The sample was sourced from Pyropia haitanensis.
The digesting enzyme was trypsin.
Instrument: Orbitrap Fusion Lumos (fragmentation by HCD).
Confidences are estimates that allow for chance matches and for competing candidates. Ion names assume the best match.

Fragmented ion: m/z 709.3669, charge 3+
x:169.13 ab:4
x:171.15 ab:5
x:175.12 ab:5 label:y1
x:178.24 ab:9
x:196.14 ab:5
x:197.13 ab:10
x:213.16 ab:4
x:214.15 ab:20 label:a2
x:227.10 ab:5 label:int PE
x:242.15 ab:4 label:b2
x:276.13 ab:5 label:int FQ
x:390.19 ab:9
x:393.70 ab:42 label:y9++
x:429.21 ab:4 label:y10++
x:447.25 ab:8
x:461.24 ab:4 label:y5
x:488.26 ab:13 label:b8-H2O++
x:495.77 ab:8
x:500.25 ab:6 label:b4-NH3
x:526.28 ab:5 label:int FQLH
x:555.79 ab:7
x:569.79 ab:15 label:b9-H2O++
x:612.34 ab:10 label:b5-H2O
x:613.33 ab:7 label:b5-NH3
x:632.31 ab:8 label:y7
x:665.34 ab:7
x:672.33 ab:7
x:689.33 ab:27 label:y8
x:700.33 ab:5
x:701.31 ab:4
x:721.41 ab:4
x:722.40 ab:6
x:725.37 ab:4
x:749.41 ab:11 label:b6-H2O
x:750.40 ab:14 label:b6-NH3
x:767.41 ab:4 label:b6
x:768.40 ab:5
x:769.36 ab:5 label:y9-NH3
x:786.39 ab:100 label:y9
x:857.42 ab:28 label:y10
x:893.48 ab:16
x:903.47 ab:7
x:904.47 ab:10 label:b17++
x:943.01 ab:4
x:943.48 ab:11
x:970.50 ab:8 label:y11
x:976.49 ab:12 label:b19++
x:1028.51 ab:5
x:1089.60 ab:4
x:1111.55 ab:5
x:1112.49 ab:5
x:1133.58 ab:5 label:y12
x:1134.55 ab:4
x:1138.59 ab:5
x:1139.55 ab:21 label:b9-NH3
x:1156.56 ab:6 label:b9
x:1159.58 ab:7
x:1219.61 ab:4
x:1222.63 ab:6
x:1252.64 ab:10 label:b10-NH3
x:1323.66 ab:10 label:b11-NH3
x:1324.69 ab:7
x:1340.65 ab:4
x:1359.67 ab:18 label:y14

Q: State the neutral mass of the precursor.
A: 2125.079 Da, calculated as (m/z − 1.00728) × 3.

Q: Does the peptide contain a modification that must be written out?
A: No modifications to list.

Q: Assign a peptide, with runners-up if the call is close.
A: QIFQLHPEYIAPGGNAAGSR - 0.99

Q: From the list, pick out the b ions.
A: b2, b6, b9, b17 and b19.